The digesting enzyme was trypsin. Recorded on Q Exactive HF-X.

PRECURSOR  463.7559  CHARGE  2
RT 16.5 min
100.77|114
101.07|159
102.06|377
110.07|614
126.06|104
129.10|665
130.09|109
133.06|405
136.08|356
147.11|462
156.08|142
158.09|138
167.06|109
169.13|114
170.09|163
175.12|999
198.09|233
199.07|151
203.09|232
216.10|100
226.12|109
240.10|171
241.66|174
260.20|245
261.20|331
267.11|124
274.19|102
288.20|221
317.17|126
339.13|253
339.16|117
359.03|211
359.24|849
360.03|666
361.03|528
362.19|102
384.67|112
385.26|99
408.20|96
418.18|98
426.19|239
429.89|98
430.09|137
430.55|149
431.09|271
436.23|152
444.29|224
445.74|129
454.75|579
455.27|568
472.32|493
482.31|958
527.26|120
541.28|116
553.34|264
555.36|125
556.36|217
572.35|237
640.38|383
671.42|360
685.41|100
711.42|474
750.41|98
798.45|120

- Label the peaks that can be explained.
  175.12 (y1); 288.20 (y2); 385.26 (y3); 482.31 (y4); 241.66 (y4++); 553.34 (y5); 640.38 (y6); 711.42 (y7); 798.45 (y8); 216.10 (b2); 158.09 (y1-NH3); 198.09 (b2-H2O); 199.07 (b2-NH3); 101.07 (a1); 454.75 (p-H2O++)

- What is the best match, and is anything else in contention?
  QSASAPPLR (very high, 99%)

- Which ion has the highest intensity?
  m/z 175.12 = y1; the last residue (R), charge 1+.